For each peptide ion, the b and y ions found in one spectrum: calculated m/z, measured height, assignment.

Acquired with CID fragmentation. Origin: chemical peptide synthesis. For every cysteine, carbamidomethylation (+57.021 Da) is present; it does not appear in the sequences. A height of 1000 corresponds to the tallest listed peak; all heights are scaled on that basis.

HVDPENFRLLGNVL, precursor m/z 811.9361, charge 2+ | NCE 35
mz:231.170 ab:1 = y2
mz:237.135 ab:60 = b2
mz:352.162 ab:279 = b3
mz:402.235 ab:48 = y4
mz:420.188 ab:6 = b7^2
mz:449.214 ab:6 = b4
mz:466.290 ab:16 = y8^2
mz:498.238 ab:16 = b8^2
mz:515.319 ab:32 = y5
mz:523.311 ab:8 = y9^2
mz:578.257 ab:29 = b5
mz:611.322 ab:126 = b10^2
mz:628.403 ab:35 = y6
mz:636.359 ab:49 = y11^2
mz:639.833 ab:34 = b11^2
mz:692.300 ab:23 = b6
mz:693.872 ab:8 = y12^2
mz:696.855 ab:163 = b12^2
mz:743.407 ab:25 = y13^2
mz:746.389 ab:860 = b13^2
mz:784.504 ab:96 = y7
mz:839.368 ab:27 = b7
mz:931.572 ab:36 = y8
mz:995.469 ab:26 = b8
mz:1045.615 ab:55 = y9
mz:1108.553 ab:44 = b9
mz:1174.658 ab:17 = y10
mz:1221.637 ab:71 = b10
mz:1271.711 ab:1000 = y11
mz:1278.659 ab:6 = b11
mz:1386.738 ab:557 = y12
mz:1392.702 ab:8 = b12
mz:1485.806 ab:44 = y13

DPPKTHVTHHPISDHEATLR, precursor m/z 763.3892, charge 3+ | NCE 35
mz:288.203 ab:12 = y2
mz:310.140 ab:7 = b3
mz:363.698 ab:28 = y6^2
mz:388.208 ab:7 = b7^2
mz:389.251 ab:14 = y3
mz:421.212 ab:5 = y7^2
mz:438.235 ab:18 = b4
mz:460.288 ab:131 = y4
mz:464.728 ab:34 = y8^2
mz:521.270 ab:23 = y9^2
mz:539.282 ab:16 = b5
mz:575.791 ab:189 = b10^2
mz:589.330 ab:47 = y5
mz:624.318 ab:64 = b11^2
mz:638.326 ab:401 = y11^2
mz:676.341 ab:37 = b6
mz:680.860 ab:25 = b12^2
mz:706.855 ab:81 = y12^2
mz:724.376 ab:386 = b13^2
mz:775.410 ab:11 = b7
mz:781.889 ab:145 = b14^2
mz:806.913 ab:116 = y14^2
mz:841.416 ab:91 = y7
mz:875.443 ab:297 = y15^2
mz:876.457 ab:73 = b8
mz:914.940 ab:57 = b16^2
mz:925.966 ab:438 = y16^2
mz:928.448 ab:193 = y8
mz:990.014 ab:532 = y17^2
mz:1000.982 ab:32 = b18^2
mz:1013.516 ab:60 = b9
mz:1038.540 ab:381 = y18^2
mz:1041.532 ab:72 = y9
mz:1057.524 ab:2 = b19^2
mz:1138.585 ab:1000 = y10
mz:1150.575 ab:64 = b10
mz:1275.644 ab:31 = y11
mz:1360.712 ab:1 = b12
mz:1412.703 ab:3 = y12
mz:1447.744 ab:7 = b13
mz:1513.751 ab:1 = y13

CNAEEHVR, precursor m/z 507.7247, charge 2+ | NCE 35
mz:175.119 ab:560 = y1
mz:274.187 ab:203 = y2
mz:275.081 ab:67 = b2
mz:335.169 ab:128 = y5^2
mz:346.118 ab:168 = b3
mz:370.688 ab:362 = y6^2
mz:371.135 ab:203 = b6^2
mz:411.246 ab:620 = y3
mz:420.669 ab:597 = b7^2
mz:475.161 ab:1000 = b4
mz:540.289 ab:469 = y4
mz:604.203 ab:153 = b5
mz:669.331 ab:342 = y5
mz:740.369 ab:632 = y6
mz:741.262 ab:156 = b6
mz:840.331 ab:424 = b7

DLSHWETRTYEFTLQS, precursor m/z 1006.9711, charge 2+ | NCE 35
mz:316.150 ab:2 = b3
mz:347.193 ab:11 = y3
mz:448.240 ab:14 = y4
mz:453.209 ab:26 = b4
mz:513.244 ab:5 = b8^2
mz:563.767 ab:6 = b9^2
mz:595.309 ab:28 = y5
mz:623.309 ab:3 = y10^2
mz:639.289 ab:36 = b5
mz:645.299 ab:13 = b10^2
mz:709.820 ab:113 = b11^2
mz:724.351 ab:18 = y6
mz:768.331 ab:65 = b6
mz:780.870 ab:6 = y12^2
mz:783.355 ab:146 = b12^2
mz:833.878 ab:336 = b13^2
mz:849.400 ab:48 = y13^2
mz:869.379 ab:31 = b7
mz:887.415 ab:14 = y7
mz:890.420 ab:279 = b14^2
mz:892.916 ab:34 = y14^2
mz:949.458 ab:58 = y15^2
mz:954.450 ab:1000 = b15^2
mz:988.462 ab:88 = y8
mz:1025.480 ab:45 = b8
mz:1126.528 ab:47 = b9
mz:1144.563 ab:30 = y9
mz:1245.611 ab:72 = y10
mz:1289.591 ab:91 = b10
mz:1374.654 ab:60 = y11
mz:1418.634 ab:153 = b11
mz:1560.733 ab:61 = y12
mz:1565.702 ab:138 = b12
mz:1666.750 ab:57 = b13
mz:1697.792 ab:3 = y13
mz:1779.834 ab:72 = b14
mz:1784.824 ab:1 = y14

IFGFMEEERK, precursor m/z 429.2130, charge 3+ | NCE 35
mz:147.113 ab:2 = y1
mz:152.111 ab:4 = y2^2
mz:216.632 ab:3 = y3^2
mz:261.160 ab:115 = b2
mz:281.153 ab:8 = y4^2
mz:303.214 ab:8 = y2
mz:318.181 ab:5 = b3
mz:345.674 ab:1 = y5^2
mz:411.195 ab:27 = y6^2
mz:432.257 ab:2 = y3
mz:465.250 ab:2 = b4
mz:484.729 ab:11 = y7^2
mz:513.240 ab:1000 = y8^2
mz:561.299 ab:6 = y4
mz:570.263 ab:5 = b9^2
mz:586.774 ab:800 = y9^2
mz:596.290 ab:3 = b5
mz:690.342 ab:1 = y5
mz:725.333 ab:3 = b6
mz:821.382 ab:1 = y6
mz:854.375 ab:1 = b7
mz:983.418 ab:3 = b8

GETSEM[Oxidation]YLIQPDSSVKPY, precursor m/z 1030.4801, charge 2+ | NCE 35
mz:375.151 ab:1 = b4
mz:407.229 ab:76 = y3
mz:504.194 ab:4 = b5
mz:506.297 ab:13 = y4
mz:567.295 ab:2 = y10^2
mz:593.329 ab:27 = y5
mz:651.229 ab:15 = b6
mz:680.361 ab:107 = y6
mz:705.369 ab:8 = y12^2
mz:795.388 ab:24 = y7
mz:814.292 ab:37 = b7
mz:843.408 ab:5 = y14^2
mz:886.924 ab:9 = y15^2
mz:891.417 ab:37 = b16^2
mz:892.441 ab:1000 = y8
mz:927.376 ab:105 = b8
mz:937.448 ab:18 = y16^2
mz:939.943 ab:35 = b17^2
mz:1020.500 ab:51 = y9
mz:1040.460 ab:149 = b9
mz:1133.584 ab:222 = y10
mz:1168.519 ab:475 = b10
mz:1246.668 ab:104 = y11
mz:1265.572 ab:8 = b11
mz:1380.599 ab:74 = b12
mz:1409.731 ab:55 = y12
mz:1467.631 ab:24 = b13
mz:1554.663 ab:13 = b14
mz:1556.766 ab:31 = y13
mz:1653.731 ab:141 = b15
mz:1685.809 ab:6 = y14
mz:1772.841 ab:1 = y15
mz:1781.826 ab:214 = b16
mz:1873.889 ab:1 = y16

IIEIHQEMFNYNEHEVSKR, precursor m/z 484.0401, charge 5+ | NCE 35
mz:175.119 ab:39 = y1
mz:206.790 ab:20 = y5^3
mz:227.175 ab:582 = b2
mz:245.161 ab:57 = y4^2
mz:252.477 ab:16 = y6^3
mz:295.491 ab:16 = y7^3
mz:303.684 ab:31 = b5^2
mz:309.682 ab:9 = y5^2
mz:333.505 ab:66 = y8^3
mz:356.218 ab:102 = b3
mz:378.212 ab:133 = y6^2
mz:387.860 ab:237 = y9^3
mz:390.246 ab:39 = y3
mz:425.874 ab:341 = y10^3
mz:442.733 ab:304 = y7^2
mz:469.302 ab:321 = b4
mz:474.897 ab:618 = y11^3
mz:489.314 ab:42 = y4
mz:497.755 ab:63 = b8^2
mz:499.754 ab:689 = y8^2
mz:518.577 ab:137 = y12^3
mz:561.591 ab:25 = y13^3
mz:571.289 ab:107 = b9^2
mz:581.286 ab:728 = y9^2
mz:604.277 ab:82 = y14^3
mz:606.361 ab:86 = b5
mz:618.357 ab:12 = y5
mz:628.311 ab:232 = b10^2
mz:638.307 ab:1000 = y10^2
mz:676.316 ab:35 = b16^3
mz:687.658 ab:268 = y16^3
mz:705.326 ab:39 = b17^3
mz:711.842 ab:735 = y11^2
mz:730.673 ab:117 = y17^3
mz:734.420 ab:4 = b6
mz:755.416 ab:35 = y6
mz:768.367 ab:119 = y18^3
mz:777.362 ab:102 = y12^2
mz:831.385 ab:11 = b13^2
mz:863.462 ab:10 = b7
mz:884.458 ab:7 = y7
mz:994.503 ab:27 = b8
mz:998.501 ab:2 = y8
mz:1141.571 ab:24 = b9
mz:1255.614 ab:4 = b10

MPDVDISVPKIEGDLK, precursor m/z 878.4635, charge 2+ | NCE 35
mz:260.197 ab:49 = y2
mz:344.127 ab:60 = b3
mz:375.224 ab:8 = y3
mz:432.245 ab:67 = y4
mz:443.196 ab:56 = b4
mz:450.263 ab:13 = y8^2
mz:499.798 ab:4 = y9^2
mz:543.314 ab:22 = y10^2
mz:558.223 ab:177 = b5
mz:561.288 ab:84 = y5
mz:598.323 ab:13 = b11^2
mz:599.856 ab:44 = y11^2
mz:657.369 ab:44 = y12^2
mz:671.307 ab:115 = b6
mz:674.372 ab:77 = y6
mz:691.355 ab:8 = b13^2
mz:706.903 ab:184 = y13^2
mz:748.869 ab:30 = b14^2
mz:758.339 ab:64 = b7
mz:764.417 ab:347 = y14^2
mz:802.467 ab:35 = y7
mz:805.411 ab:35 = b15^2
mz:812.943 ab:292 = y15^2
mz:857.407 ab:152 = b8
mz:899.520 ab:1000 = y8
mz:954.460 ab:8 = b9
mz:998.588 ab:239 = y9
mz:1082.555 ab:12 = b10
mz:1085.620 ab:670 = y10
mz:1195.639 ab:62 = b11
mz:1198.704 ab:296 = y11
mz:1313.731 ab:306 = y12
mz:1324.682 ab:78 = b12
mz:1381.703 ab:15 = b13
mz:1412.800 ab:48 = y13
mz:1496.730 ab:297 = b14
mz:1527.826 ab:53 = y14
mz:1609.814 ab:55 = b15
mz:1624.879 ab:9 = y15

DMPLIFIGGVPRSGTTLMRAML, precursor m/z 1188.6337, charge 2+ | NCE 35
mz:344.127 ab:2 = b3
mz:457.212 ab:9 = b4
mz:490.281 ab:3 = y4
mz:570.296 ab:8 = b5
mz:621.321 ab:5 = y5
mz:667.358 ab:9 = y12^2
mz:692.376 ab:1 = b13^2
mz:716.892 ab:3 = y13^2
mz:717.364 ab:11 = b6
mz:734.405 ab:6 = y6
mz:745.403 ab:4 = y14^2
mz:771.411 ab:1 = b15^2
mz:773.913 ab:9 = y15^2
mz:830.448 ab:11 = b7
mz:830.455 ab:11 = y16^2
mz:835.453 ab:6 = y7
mz:878.477 ab:3 = b17^2
mz:887.470 ab:5 = b8
mz:903.990 ab:14 = y17^2
mz:936.501 ab:5 = y8
mz:944.491 ab:16 = b9
mz:960.531 ab:11 = y18^2
mz:993.522 ab:18 = y9
mz:1017.074 ab:6 = y19^2
mz:1022.048 ab:42 = b19^2
mz:1043.559 ab:26 = b10
mz:1057.566 ab:34 = b20^2
mz:1065.600 ab:65 = y20^2
mz:1080.554 ab:24 = y10
mz:1123.086 ab:50 = b21^2
mz:1131.120 ab:1000 = y21^2
mz:1140.612 ab:3 = b11
mz:1236.655 ab:1 = y11
mz:1296.713 ab:9 = b12
mz:1333.708 ab:14 = y12
mz:1383.745 ab:5 = b13
mz:1432.776 ab:3 = y13
mz:1440.767 ab:3 = b14
mz:1489.798 ab:3 = y14
mz:1541.814 ab:3 = b15
mz:1546.819 ab:9 = y15
mz:1642.862 ab:33 = b16
mz:1659.903 ab:4 = y16
mz:1755.946 ab:4 = b17
mz:1806.972 ab:4 = y17
mz:1886.987 ab:5 = b18
mz:1920.056 ab:1 = y18

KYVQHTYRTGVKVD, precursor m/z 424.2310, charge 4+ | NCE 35
mz:134.045 ab:15 = y1
mz:196.121 ab:1 = b3^2
mz:233.113 ab:16 = y2
mz:258.820 ab:1 = y7^3
mz:259.153 ab:1 = y5^2
mz:260.150 ab:2 = b4^2
mz:292.166 ab:5 = b2
mz:307.492 ab:6 = b7^3
mz:309.676 ab:3 = y6^2
mz:313.175 ab:1 = y8^3
mz:328.679 ab:44 = b5^2
mz:346.857 ab:7 = y9^3
mz:359.526 ab:5 = b8^3
mz:361.208 ab:11 = y3
mz:387.727 ab:8 = y7^2
mz:391.234 ab:139 = b3
mz:392.544 ab:69 = y10^3
mz:412.216 ab:14 = b10^3
mz:435.230 ab:10 = y11^3
mz:445.239 ab:5 = b11^3
mz:460.277 ab:5 = y4
mz:460.735 ab:1 = b7^2
mz:468.253 ab:121 = y12^3
mz:469.259 ab:117 = y8^2
mz:487.937 ab:18 = b12^3
mz:519.293 ab:13 = b4
mz:519.783 ab:319 = y9^2
mz:520.960 ab:53 = b13^3
mz:522.607 ab:1000 = y13^3
mz:538.785 ab:3 = b8^2
mz:588.312 ab:88 = y10^2
mz:589.309 ab:10 = b9^2
mz:618.346 ab:6 = y6
mz:652.341 ab:24 = y11^2
mz:656.352 ab:2 = b5
mz:667.354 ab:23 = b11^2
mz:701.875 ab:7 = y12^2
mz:731.402 ab:10 = b12^2
mz:774.447 ab:2 = y7
mz:920.462 ab:1 = b7
mz:937.510 ab:2 = y8
mz:1038.558 ab:1 = y9

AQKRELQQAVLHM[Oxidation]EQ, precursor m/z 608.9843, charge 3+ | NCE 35
mz:200.103 ab:30 = b2
mz:242.653 ab:1 = b4^2
mz:276.119 ab:18 = y2
mz:328.198 ab:4 = b3
mz:337.152 ab:8 = y5^2
mz:363.716 ab:15 = b6^2
mz:386.687 ab:21 = y6^2
mz:422.205 ab:8 = y7^2
mz:423.154 ab:99 = y3
mz:427.746 ab:59 = b7^2
mz:484.299 ab:47 = b4
mz:486.234 ab:15 = y8^2
mz:491.775 ab:73 = b8^2
mz:527.294 ab:202 = b9^2
mz:550.264 ab:18 = y9^2
mz:560.213 ab:1000 = y4
mz:576.828 ab:228 = b10^2
mz:613.342 ab:7 = b5
mz:633.370 ab:117 = b11^2
mz:671.327 ab:5 = y11^2
mz:673.297 ab:173 = y5
mz:701.899 ab:502 = b12^2
mz:726.426 ab:58 = b6
mz:749.378 ab:76 = y12^2
mz:772.366 ab:187 = y6
mz:775.417 ab:349 = b13^2
mz:813.425 ab:211 = y13^2
mz:839.938 ab:651 = b14^2
mz:843.403 ab:153 = y7
mz:854.484 ab:73 = b7
mz:877.454 ab:1 = y14^2
mz:971.461 ab:32 = y8
mz:982.543 ab:13 = b8
mz:1053.580 ab:14 = b9
mz:1099.520 ab:3 = y9
mz:1152.648 ab:6 = b10
mz:1212.604 ab:3 = y10
mz:1265.732 ab:13 = b11
mz:1341.647 ab:1 = y11

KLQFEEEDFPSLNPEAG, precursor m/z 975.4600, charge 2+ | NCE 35
mz:370.245 ab:9 = b3
mz:373.172 ab:299 = y4
mz:487.215 ab:161 = y5
mz:510.238 ab:3 = b8^2
mz:517.313 ab:18 = b4
mz:600.299 ab:12 = y6
mz:632.298 ab:5 = b10^2
mz:646.356 ab:31 = b5
mz:675.814 ab:4 = b11^2
mz:687.331 ab:14 = y7
mz:732.356 ab:13 = b12^2
mz:775.398 ab:55 = b6
mz:784.384 ab:859 = y8
mz:789.378 ab:60 = b13^2
mz:837.904 ab:42 = b14^2
mz:902.425 ab:146 = b15^2
mz:904.441 ab:76 = b7
mz:931.452 ab:200 = y9
mz:937.944 ab:466 = b16^2
mz:1019.468 ab:205 = b8
mz:1046.479 ab:43 = y10
mz:1166.536 ab:1000 = b9
mz:1175.521 ab:37 = y11
mz:1263.589 ab:33 = b10
mz:1304.564 ab:28 = y12
mz:1350.621 ab:48 = b11
mz:1433.607 ab:19 = y13
mz:1463.705 ab:438 = b12
mz:1577.748 ab:737 = b13
mz:1580.675 ab:47 = y14
mz:1674.801 ab:1 = b14
mz:1708.734 ab:10 = y15
mz:1803.844 ab:1 = b15

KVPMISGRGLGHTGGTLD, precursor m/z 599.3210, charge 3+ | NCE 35
mz:228.171 ab:138 = b2
mz:247.129 ab:25 = y2
mz:285.178 ab:6 = b5^2
mz:325.223 ab:10 = b3
mz:348.177 ab:6 = y3
mz:350.667 ab:3 = y7^2
mz:357.204 ab:7 = b7^2
mz:379.177 ab:3 = y8^2
mz:405.198 ab:10 = y4
mz:435.719 ab:33 = y9^2
mz:456.264 ab:12 = b4
mz:462.219 ab:27 = y5
mz:463.766 ab:12 = b9^2
mz:464.230 ab:20 = y10^2
mz:520.308 ab:20 = b10^2
mz:563.267 ab:76 = y6
mz:569.348 ab:18 = b5
mz:570.791 ab:35 = y12^2
mz:614.307 ab:45 = y13^2
mz:617.348 ab:64 = b12^2
mz:656.380 ab:11 = b6
mz:667.872 ab:40 = b13^2
mz:670.849 ab:93 = y14^2
mz:696.382 ab:39 = b14^2
mz:700.326 ab:29 = y7
mz:713.401 ab:7 = b7
mz:724.893 ab:24 = b15^2
mz:736.370 ab:69 = y15^2
mz:757.348 ab:54 = y8
mz:831.959 ab:87 = b17^2
mz:834.430 ab:1000 = y17^2
mz:869.503 ab:21 = b8
mz:870.432 ab:17 = y9
mz:926.524 ab:3 = b9
mz:927.453 ab:17 = y10
mz:1039.608 ab:1 = b10
mz:1083.554 ab:3 = y11
mz:1096.630 ab:1 = b11
mz:1140.576 ab:11 = y12
mz:1227.608 ab:17 = y13
mz:1233.688 ab:1 = b12
mz:1340.692 ab:6 = y14
mz:1471.732 ab:1 = y15